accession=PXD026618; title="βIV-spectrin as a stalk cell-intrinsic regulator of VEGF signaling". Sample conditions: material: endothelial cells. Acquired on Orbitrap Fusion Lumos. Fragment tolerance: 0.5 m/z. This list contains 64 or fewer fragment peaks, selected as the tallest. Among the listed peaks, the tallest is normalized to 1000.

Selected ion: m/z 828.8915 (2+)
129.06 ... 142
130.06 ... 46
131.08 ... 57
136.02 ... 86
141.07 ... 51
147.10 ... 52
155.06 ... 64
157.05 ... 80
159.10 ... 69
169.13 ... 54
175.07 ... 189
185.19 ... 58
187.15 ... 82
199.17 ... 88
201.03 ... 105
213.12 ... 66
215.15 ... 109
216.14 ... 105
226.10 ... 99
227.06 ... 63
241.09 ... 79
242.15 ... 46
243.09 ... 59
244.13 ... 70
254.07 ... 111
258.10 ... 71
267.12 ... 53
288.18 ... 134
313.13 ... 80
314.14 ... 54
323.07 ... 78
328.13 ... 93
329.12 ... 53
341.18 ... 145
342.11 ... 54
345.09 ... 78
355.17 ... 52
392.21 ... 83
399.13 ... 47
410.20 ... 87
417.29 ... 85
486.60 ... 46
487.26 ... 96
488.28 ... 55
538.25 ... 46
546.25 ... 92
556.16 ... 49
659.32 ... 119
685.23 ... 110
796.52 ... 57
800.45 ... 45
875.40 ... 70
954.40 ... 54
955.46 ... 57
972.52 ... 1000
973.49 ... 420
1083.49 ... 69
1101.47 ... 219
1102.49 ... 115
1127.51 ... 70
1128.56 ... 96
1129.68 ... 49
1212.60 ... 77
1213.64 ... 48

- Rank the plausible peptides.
  1) [-17.0265]-QAASSQEPSELEELR (99%)

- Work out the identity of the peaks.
  175.07 y1+, 288.18 y2+, 417.29 y3+, 546.25 y4+, 659.32 y5+, 875.40 y7+, 972.52 y8+, 1101.47 y9+, 254.07 b3+, 341.18 b4+, 556.16 b6+, 685.23 b7+, 157.05 y1-H2O+, 399.13 y3-H2O+, 954.40 y8-H2O+, 955.46 y8-NH3+, 323.07 b4-H2O+, 410.20 b5-H2O+, 538.25 b6-H2O+, 155.06 a2+, 226.10 a3+, 313.13 a4+, 973.49 y8+ 13C, 1102.49 y9+ 13C